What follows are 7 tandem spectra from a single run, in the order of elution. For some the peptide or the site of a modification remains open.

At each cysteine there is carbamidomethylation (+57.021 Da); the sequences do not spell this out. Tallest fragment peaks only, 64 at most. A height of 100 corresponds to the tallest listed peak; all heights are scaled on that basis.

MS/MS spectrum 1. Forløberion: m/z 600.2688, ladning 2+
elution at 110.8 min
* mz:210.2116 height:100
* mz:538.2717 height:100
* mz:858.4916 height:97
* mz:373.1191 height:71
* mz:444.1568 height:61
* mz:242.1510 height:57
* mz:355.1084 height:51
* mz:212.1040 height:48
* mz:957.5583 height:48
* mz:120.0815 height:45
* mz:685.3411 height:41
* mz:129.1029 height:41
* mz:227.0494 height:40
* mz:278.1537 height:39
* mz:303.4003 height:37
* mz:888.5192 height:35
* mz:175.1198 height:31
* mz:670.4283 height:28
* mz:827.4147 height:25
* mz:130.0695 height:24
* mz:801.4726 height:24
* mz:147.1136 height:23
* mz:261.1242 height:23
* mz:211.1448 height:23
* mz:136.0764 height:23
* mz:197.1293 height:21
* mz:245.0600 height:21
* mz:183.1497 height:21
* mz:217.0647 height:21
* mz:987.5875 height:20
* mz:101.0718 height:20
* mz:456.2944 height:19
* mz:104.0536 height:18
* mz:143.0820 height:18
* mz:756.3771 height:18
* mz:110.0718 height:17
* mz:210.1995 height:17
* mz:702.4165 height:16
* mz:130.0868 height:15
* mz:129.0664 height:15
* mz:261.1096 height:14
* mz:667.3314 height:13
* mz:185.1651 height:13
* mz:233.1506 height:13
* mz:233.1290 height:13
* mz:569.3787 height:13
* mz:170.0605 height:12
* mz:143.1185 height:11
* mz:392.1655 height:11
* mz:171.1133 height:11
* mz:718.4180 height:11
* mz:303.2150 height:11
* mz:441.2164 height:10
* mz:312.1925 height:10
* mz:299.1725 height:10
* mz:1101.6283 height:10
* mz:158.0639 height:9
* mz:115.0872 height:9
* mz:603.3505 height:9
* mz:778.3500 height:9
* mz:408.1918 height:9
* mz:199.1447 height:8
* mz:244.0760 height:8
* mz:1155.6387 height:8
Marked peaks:
* 538.2717 = y4+
* 373.1191 = b3+
* 444.1568 = b4+
* 355.1084 = b3-H2O+
* 120.0815 = F immonium
* 685.3411 = y5+
* 129.1029 = y1-H2O+
* 278.1537 = y2+
* 827.4147 = y7+
* 147.1136 = y1+
* 261.1242 = y2-NH3+
* 136.0764 = Y immonium
* 104.0536 = M immonium
* 756.3771 = y6+
* 130.0868 = y1-NH3+
* 392.1655 = internal-PYM
* 441.2164 = y3+
* 408.1918 = internal-FPY
* 244.0760 = b2-H2O+
Proposed peptides:
  CTQ[Ammonia-loss]AAFPYMK (0.35)
  something unlisted (0.65)
Observed mass: 1198.523 Da

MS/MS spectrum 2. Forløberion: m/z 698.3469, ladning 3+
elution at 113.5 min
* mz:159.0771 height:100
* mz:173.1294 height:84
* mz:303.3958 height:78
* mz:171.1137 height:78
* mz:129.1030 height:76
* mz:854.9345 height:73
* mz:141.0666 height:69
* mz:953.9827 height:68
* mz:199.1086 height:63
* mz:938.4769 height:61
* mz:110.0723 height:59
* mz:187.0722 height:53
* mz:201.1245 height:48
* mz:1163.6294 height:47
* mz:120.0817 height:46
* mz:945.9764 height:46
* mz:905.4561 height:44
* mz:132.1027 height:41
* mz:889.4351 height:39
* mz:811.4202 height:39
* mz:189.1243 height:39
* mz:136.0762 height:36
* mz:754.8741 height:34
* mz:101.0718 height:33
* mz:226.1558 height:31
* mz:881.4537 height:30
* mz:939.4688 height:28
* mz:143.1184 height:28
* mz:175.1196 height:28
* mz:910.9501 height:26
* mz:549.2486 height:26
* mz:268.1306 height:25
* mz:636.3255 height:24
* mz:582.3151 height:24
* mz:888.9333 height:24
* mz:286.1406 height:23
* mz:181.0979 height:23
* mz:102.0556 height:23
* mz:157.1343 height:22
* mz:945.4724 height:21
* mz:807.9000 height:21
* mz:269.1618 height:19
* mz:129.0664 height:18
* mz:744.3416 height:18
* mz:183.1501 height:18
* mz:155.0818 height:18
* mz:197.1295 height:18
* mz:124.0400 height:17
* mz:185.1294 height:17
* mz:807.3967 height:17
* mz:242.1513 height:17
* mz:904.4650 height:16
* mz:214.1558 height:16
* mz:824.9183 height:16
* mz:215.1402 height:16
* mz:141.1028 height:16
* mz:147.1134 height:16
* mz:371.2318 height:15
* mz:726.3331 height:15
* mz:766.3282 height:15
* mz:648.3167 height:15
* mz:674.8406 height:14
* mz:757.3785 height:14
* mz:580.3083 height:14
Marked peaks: no assignments
Proposed peptides: no confident match
Observed mass: 2092.019 Da

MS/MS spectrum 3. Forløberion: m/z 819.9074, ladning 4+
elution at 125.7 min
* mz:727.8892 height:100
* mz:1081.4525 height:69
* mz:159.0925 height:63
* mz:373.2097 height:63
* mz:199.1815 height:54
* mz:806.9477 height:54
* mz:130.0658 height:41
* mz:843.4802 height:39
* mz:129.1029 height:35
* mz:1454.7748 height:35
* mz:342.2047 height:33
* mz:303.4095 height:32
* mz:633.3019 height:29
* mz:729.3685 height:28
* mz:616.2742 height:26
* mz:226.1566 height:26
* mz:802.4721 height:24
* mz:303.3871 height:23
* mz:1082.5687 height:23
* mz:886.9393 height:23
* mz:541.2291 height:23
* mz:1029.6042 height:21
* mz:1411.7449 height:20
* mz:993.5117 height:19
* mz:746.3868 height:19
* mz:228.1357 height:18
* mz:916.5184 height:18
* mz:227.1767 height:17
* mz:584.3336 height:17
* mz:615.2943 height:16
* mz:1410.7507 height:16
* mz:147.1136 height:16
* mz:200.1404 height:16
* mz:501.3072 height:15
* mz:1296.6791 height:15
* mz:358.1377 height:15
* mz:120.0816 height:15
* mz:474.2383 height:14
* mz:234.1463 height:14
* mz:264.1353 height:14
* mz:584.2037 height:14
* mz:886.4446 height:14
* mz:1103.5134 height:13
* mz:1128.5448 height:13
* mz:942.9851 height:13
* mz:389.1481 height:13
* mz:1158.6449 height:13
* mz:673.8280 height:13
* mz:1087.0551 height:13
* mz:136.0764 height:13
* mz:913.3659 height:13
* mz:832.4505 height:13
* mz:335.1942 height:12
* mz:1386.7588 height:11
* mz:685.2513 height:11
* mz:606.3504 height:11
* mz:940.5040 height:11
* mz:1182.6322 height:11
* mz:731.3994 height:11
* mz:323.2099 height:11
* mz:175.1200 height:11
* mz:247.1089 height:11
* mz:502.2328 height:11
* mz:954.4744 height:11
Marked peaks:
* 727.8892 = y12++
* 159.0925 = W immonium
* 373.2097 = y3+
* 1454.7748 = y12+
* 633.3019 = b6+
* 729.3685 = b7-NH3+
* 616.2742 = b6-NH3+
* 886.9393 = y15++ iso1
* 993.5117 = y17++
* 746.3868 = b7+
* 228.1357 = internal-GGL
* 615.2943 = b6-H2O+
* 501.3072 = y4+
* 358.1377 = internal-AGND
* 264.1353 = a2+
* 886.4446 = y15++
* 1103.5134 = b11+
* 942.9851 = y16++
* 389.1481 = b4-NH3+
* 136.0764 = Y immonium
* 832.4505 = y7+
* 731.3994 = y6+
* 323.2099 = internal-PPK
* 502.2328 = b5-NH3+
Proposed peptides:
  QYGGLNIAGNDWTIMADPPKNWTTEKPKE with an M+2 precursor (0.90)
Modified residues: none | Share of listed intensity explained: 41% | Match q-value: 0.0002 | Observed mass: 3275.600 Da (M+2 peak) | Order not shown by the fragments: Q1-N6, A8-D11, M15-D17, P18-W22, T24-E25, P27-E29

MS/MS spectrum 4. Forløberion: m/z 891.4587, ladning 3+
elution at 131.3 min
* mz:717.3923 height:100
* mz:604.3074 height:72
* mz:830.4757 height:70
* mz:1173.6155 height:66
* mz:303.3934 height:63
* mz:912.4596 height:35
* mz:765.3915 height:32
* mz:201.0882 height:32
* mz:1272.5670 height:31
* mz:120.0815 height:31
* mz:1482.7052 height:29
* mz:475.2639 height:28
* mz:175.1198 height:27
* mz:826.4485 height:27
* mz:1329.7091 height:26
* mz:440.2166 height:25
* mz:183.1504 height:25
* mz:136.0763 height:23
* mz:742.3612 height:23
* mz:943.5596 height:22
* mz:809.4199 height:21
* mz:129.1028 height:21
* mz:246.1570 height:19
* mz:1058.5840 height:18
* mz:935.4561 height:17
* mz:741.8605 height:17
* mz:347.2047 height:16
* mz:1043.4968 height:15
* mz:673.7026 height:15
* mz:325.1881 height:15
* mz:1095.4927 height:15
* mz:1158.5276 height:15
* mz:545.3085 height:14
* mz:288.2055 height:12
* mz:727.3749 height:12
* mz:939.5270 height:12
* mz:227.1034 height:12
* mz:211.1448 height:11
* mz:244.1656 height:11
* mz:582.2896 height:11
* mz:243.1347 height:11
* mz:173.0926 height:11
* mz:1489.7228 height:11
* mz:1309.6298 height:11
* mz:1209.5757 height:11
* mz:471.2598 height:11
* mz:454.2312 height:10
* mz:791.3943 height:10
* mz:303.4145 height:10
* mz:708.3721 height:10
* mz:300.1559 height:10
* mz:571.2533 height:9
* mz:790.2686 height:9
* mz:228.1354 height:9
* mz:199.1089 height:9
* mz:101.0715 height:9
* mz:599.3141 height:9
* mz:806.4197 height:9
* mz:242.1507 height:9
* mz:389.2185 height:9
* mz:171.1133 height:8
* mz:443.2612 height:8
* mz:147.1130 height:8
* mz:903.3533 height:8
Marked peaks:
* 717.3923 = y6+
* 604.3074 = y5+
* 830.4757 = y7+
* 1173.6155 = y10+
* 475.2639 = y4+
* 175.1198 = y1+
* 826.4485 = b9+
* 1329.7091 = y12+
* 943.5596 = y8+
* 809.4199 = b9-NH3+
* 246.1570 = y2+
* 1058.5840 = y9+
* 347.2047 = y3+
* 727.3749 = b8+
* 939.5270 = b10+
* 582.2896 = b7-NH3+
* 243.1347 = internal-IE
* 173.0926 = internal-AT
* 471.2598 = b5+
* 454.2312 = b5-NH3+
* 228.1354 = internal-NL
* 101.0715 = Q immonium
* 599.3141 = b7+
* 242.1507 = internal-LGA
* 171.1133 = internal-LG
* 443.2612 = a5+
Proposed peptides:
  AATNLGAQVIENCGVDDLLLEQTAR with an M+1 precursor (0.98)
Modified residues: only the fixed ones | Share of listed intensity explained: 49% | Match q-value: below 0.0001 | Observed mass: 2671.354 Da (M+1 peak) | Order not shown by the fragments: A1-L5, G6-A7, E11-C13, G14-V15

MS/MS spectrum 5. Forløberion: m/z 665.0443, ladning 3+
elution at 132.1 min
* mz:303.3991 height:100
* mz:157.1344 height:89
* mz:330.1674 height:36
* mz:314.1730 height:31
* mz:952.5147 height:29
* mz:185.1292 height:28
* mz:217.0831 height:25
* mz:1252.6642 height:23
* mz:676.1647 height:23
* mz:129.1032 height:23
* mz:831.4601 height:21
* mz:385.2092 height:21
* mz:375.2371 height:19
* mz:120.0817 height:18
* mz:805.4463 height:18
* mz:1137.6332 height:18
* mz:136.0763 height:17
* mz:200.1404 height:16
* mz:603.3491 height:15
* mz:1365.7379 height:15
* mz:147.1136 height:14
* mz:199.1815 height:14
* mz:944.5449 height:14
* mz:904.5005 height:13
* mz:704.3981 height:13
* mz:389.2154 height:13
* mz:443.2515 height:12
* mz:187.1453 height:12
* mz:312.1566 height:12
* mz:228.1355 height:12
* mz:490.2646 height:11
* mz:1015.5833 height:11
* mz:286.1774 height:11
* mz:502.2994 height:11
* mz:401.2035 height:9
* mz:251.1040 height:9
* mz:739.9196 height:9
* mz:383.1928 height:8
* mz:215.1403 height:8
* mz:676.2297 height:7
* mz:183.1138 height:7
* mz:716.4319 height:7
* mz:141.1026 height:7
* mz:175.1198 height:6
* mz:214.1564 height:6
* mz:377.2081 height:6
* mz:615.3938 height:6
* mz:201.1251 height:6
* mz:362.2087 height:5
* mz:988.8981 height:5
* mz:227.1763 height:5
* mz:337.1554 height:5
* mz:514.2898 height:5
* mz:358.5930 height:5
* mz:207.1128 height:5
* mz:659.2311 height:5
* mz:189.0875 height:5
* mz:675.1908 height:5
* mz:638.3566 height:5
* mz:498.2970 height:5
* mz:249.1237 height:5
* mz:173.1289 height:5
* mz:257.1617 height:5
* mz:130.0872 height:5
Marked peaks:
* 157.1344 = a2+
* 330.1674 = internal-ISE
* 952.5147 = y8+
* 185.1292 = b2+
* 1252.6642 = y11+
* 375.2371 = y3+
* 120.0817 = F immonium
* 805.4463 = y7+
* 1137.6332 = y10+
* 603.3491 = y5+
* 1365.7379 = y12+
* 904.5005 = y16++
* 704.3981 = y6+
* 443.2515 = internal-ISEL
* 312.1566 = internal-ISE-H2O
* 490.2646 = y4+
* 401.2035 = b4+
* 739.9196 = y13++
* 383.1928 = b4-H2O+
* 175.1198 = y1+
* 514.2898 = b5+
Proposed peptides:
  AISELILDGKFTTLDLSR with an M+1 precursor (0.99)
Modified residues: none | Share of listed intensity explained: 43% | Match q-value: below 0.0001 | Observed mass: 1992.111 Da (M+1 peak) | Order not shown by the fragments: A1-I2, S3-E4, G9-K10, L16-S17

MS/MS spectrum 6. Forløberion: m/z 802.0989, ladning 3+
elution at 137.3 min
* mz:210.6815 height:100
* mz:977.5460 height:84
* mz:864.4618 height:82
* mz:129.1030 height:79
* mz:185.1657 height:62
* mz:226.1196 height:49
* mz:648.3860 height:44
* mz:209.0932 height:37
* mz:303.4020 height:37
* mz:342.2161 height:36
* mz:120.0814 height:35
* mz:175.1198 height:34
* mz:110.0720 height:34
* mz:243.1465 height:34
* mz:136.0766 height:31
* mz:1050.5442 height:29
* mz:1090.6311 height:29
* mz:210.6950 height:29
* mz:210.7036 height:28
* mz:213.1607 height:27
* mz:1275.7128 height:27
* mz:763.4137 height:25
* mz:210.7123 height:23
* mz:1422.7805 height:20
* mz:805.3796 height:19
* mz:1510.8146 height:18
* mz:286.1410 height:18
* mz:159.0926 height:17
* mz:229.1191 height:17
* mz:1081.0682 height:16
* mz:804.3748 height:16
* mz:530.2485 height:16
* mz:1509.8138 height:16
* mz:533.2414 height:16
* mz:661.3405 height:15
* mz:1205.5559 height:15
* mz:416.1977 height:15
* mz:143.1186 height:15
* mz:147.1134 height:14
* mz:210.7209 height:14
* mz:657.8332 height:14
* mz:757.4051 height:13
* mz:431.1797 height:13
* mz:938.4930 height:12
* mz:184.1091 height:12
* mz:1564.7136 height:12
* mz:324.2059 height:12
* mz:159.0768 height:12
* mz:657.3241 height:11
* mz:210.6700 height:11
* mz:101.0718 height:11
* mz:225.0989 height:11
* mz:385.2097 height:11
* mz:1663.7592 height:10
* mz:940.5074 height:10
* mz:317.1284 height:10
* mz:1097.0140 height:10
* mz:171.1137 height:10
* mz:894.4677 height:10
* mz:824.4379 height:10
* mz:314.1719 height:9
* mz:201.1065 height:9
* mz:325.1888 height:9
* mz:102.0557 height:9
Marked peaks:
* 977.5460 = y8+
* 864.4618 = y7+
* 185.1657 = internal-LV-CO
* 226.1196 = b2-NH3+
* 648.3860 = y5+
* 342.2161 = b3+
* 120.0814 = F immonium
* 175.1198 = y1+
* 110.0720 = H immonium
* 243.1465 = b2+
* 1090.6311 = y9+
* 213.1607 = internal-LV
* 1275.7128 = y11+
* 763.4137 = y6+
* 1422.7805 = y12+
* 1510.8146 = y13+ iso1
* 1081.0682 = y19++
* 1509.8138 = y13+
* 416.1977 = internal-VNMA
* 143.1186 = internal-AV-CO
* 757.4051 = b7+
* 324.2059 = b3-H2O+
* 657.3241 = b12++
* 101.0718 = Q immonium
* 225.0989 = internal-HS
* 317.1284 = internal-NMA
* 171.1137 = internal-AV
* 894.4677 = b8+
* 325.1888 = b3-NH3+
Proposed peptides:
  NKVNMAVHSFGQIITDFNLVR with an M+1 precursor (0.99)
Modified residues: none | Share of listed intensity explained: 52% | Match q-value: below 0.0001 | Observed mass: 2403.275 Da (M+1 peak) | Order not shown by the fragments: N1-K2, N4-V7, G11-Q12, F17-V20

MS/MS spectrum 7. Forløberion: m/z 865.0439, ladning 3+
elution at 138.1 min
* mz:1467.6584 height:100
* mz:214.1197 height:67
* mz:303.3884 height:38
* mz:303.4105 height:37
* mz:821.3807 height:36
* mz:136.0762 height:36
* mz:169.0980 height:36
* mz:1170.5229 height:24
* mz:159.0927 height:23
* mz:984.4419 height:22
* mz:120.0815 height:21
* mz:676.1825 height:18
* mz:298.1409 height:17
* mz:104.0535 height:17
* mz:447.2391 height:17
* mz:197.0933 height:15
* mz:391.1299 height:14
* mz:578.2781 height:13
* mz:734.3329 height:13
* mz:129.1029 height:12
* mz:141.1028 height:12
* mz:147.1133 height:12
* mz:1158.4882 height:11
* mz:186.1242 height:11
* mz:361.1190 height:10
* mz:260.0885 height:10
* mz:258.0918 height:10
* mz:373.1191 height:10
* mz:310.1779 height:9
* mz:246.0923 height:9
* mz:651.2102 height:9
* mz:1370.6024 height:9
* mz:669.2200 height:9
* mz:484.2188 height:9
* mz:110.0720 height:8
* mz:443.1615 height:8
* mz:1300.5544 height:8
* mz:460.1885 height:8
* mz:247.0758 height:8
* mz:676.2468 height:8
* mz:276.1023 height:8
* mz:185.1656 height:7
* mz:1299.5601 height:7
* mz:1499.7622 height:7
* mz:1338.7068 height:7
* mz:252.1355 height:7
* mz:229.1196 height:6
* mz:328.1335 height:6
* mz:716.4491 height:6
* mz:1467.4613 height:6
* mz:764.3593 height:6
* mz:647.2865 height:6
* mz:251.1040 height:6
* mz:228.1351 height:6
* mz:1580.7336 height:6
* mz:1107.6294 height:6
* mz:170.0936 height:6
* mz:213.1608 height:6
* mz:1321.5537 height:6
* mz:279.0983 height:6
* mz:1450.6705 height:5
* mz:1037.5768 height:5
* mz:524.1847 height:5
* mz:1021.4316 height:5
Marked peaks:
* 1467.6584 = y11+
* 214.1197 = b2+
* 821.3807 = y6+
* 136.0762 = Y immonium
* 169.0980 = internal-PA
* 1170.5229 = y8+
* 159.0927 = W immonium
* 984.4419 = y7+
* 298.1409 = internal-PAE
* 104.0535 = M immonium
* 447.2391 = y3+
* 197.0933 = b2-NH3+
* 391.1299 = internal-DGSM
* 578.2781 = y4+
* 734.3329 = y11++
* 129.1029 = y1-H2O+
* 141.1028 = internal-PA-CO
* 147.1133 = y1+
* 186.1242 = a2+
* 361.1190 = internal-NMD
* 260.0885 = internal-DGS
* 258.0918 = internal-GSM-H2O
* 310.1779 = y2+
* 246.0923 = internal-NM
* 1370.6024 = y10+
* 484.2188 = internal-PAEW
* 110.0720 = H immonium
* 443.1615 = b4-NH3+
* 1300.5544 = y9+ iso1
* 460.1885 = b4+
* 247.0758 = internal-MD
* 276.1023 = internal-GSM
* 1299.5601 = y9+
* 328.1335 = b3-NH3+
* 764.3593 = y5+
* 647.2865 = internal-PAEWY
* 251.1040 = internal-DY-CO
* 1580.7336 = y12+
* 279.0983 = internal-DY
* 524.1847 = internal-NMDY
Proposed peptides:
  VNMDYDGSMIPAEWYGWMHYK (0.99)
Modified residues: none | Precursor mass error: +7.2 ppm | Share of listed intensity explained: 72% | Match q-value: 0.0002 | Observed mass: 2592.110 Da | Order not shown by the fragments: V1-N2, M3-D4, Y5-M9

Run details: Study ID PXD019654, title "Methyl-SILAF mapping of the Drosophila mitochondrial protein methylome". Organism(s): Drosophila melanogaster. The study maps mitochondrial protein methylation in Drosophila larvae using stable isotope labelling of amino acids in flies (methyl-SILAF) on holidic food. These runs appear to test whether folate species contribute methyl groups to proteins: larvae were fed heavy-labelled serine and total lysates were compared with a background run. Protein cleavage by trypsin. The fragments were produced by HCD.